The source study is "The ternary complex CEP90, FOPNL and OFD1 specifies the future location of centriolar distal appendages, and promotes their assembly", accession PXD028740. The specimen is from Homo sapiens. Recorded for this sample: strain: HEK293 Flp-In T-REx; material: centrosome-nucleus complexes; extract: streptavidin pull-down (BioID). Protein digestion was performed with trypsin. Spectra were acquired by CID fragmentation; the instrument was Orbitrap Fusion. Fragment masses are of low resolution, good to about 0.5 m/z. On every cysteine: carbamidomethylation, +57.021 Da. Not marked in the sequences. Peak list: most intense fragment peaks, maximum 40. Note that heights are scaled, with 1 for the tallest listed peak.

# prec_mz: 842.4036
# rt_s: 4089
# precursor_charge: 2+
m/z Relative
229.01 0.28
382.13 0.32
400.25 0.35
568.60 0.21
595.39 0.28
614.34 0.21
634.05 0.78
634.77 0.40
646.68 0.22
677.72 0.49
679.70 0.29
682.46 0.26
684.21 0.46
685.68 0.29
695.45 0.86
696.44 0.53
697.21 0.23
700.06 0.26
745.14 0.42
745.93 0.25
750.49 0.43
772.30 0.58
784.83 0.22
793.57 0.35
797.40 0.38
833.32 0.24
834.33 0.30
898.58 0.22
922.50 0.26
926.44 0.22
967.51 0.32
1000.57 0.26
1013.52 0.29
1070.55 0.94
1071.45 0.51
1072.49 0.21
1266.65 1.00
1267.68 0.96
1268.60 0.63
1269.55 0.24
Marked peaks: [(400.25, "b5-H2O"), (614.34, "b7"), (634.05, "y11^2"), (677.72, "y12^2"), (684.21, "y5"), (797.40, "y6"), (833.32, "precursor-H2O^2"), (926.44, "y7"), (1000.57, "b11"), (1013.52, "y8"), (1070.55, "y9"), (1071.45, "y9 M+1"), (1266.65, "y11"), (1267.68, "y11 M+1")]
Likeliest peptide: SVGSSPVGSEISMQYR
P(correct): 0.90
Mods: none; Elemental formula: C70H114N20O26S; Mass error: -0.4 ppm; Explained intensity: 44%; Source protein: Protein AF-10 (MLLT10, P55197); Peptide ends: one end was not made by the enzyme